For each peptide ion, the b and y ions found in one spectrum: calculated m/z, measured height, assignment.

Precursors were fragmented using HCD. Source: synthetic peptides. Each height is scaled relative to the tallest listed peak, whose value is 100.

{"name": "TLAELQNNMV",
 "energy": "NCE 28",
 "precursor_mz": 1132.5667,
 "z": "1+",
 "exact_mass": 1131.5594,
 "moz": [215.139,286.176,415.219,528.303,605.271,656.361,884.447,1015.488],
 "relInt": [17,20,71,44,53,39,57,100],
 "ion": ["b_2","b_3","b_4","b_5","y_5","b_6","b_8","b_9"]}

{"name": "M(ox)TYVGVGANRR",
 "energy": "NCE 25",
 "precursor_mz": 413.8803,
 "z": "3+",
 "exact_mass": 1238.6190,
 "moz": [175.119,249.090,287.164,336.699,365.209,412.154,414.744,496.275,546.799,573.322],
 "relInt": [2,7,4,2,67,2,74,100,29,1],
 "ion": ["y_1","b_2","y_5^2","y_6^2","y_7^2","b_3","y_8^2","y_9^2","y_10^2","y_5"]}

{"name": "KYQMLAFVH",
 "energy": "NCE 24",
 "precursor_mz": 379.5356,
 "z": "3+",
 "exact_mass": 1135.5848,
 "moz": [156.077,201.610,210.616,237.129,255.145,292.166,293.671,332.678,402.214,420.224,473.251,551.265,586.335,664.349,735.386],
 "relInt": [100,3,2,8,27,3,2,2,36,55,99,88,21,15,2],
 "ion": ["y_1","y_3^2","b_3^2","y_4^2","y_2","b_2","y_5^2","b_5^2","y_3","b_3","y_4","b_4","y_5","b_5","b_6"]}

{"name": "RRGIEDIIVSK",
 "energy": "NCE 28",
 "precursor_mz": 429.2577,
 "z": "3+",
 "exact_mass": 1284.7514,
 "moz": [147.113,234.145,306.682,333.213,364.196,420.738,446.297,477.280,526.814,559.381,570.330,674.408,727.385,840.469,953.553],
 "relInt": [20,30,4,7,72,61,3,100,54,3,24,2,2,3,4],
 "ion": ["y_1","y_2","b_5^2","y_3","b_6^2","b_7^2","y_4","b_8^2","b_9^2","y_5","b_10^2","y_6","b_6","b_7","b_8"]}

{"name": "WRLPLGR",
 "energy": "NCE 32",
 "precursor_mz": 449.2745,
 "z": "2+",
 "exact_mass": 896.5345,
 "moz": [175.119,221.642,232.140,277.166,343.188,345.224,356.235,362.219,442.277,456.272,553.325,555.361,666.409,723.430],
 "relInt": [43,3,7,4,39,4,17,2,86,24,2,100,25,31],
 "ion": ["y_1","y_4^2","y_2","b_4^2","b_2","y_3","y_6^2","b_6^2","y_4","b_3","b_4","y_5","b_5","b_6"]}

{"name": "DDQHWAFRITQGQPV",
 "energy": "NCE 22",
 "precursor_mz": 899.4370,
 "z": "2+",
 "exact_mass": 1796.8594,
 "moz": [215.139,343.198,496.179,528.278,682.258,699.831,720.381,753.295,784.410,792.371,840.898,841.924,898.510,900.363,1045.579,1116.616,1169.549,1270.596,1302.695,1398.655,1583.735],
 "relInt": [31,3,7,3,7,4,6,5,8,100,6,4,4,6,5,7,4,3,5,4,11],
 "ion": ["y_2","y_3","b_4","y_5","b_5","b_11^2","y_12^2","b_6","y_13^2","b_13^2","b_14^2","y_14^2","y_8","b_7","y_9","y_10","b_9","b_10","y_11","b_11","b_13"]}

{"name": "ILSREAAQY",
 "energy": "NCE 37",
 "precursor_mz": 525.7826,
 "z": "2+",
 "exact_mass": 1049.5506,
 "moz": [182.081,227.175,310.140,435.246,469.241,470.309,599.351,670.388,737.358,741.425,824.390,869.484,937.474],
 "relInt": [100,10,10,17,6,9,14,35,4,81,74,45,29],
 "ion": ["y_1","b_2","y_2","b_8^2","y_8^2","b_4","b_5","b_6","y_6","b_7","y_7","b_8","y_8"]}

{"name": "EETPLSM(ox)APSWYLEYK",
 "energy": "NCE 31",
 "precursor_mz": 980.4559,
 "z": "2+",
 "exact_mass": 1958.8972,
 "moz": [147.113,259.092,310.176,360.140,439.219,543.269,552.303,570.277,657.309,695.821,715.366,752.363,800.889,851.413,875.382,901.445,988.477,1085.530,1156.567,1303.603,1390.635,1503.719,1600.772],
 "relInt": [13,22,41,11,13,3,25,3,2,3,27,2,94,12,3,9,8,100,49,16,39,3,7],
 "ion": ["y_1","b_2","y_2","b_3","y_3","y_8^2","y_4","b_5","b_6","y_11^2","y_5","y_12^2","y_13^2","y_14^2","b_8","y_6","y_7","y_8","y_9","y_10","y_11","y_12","y_13"]}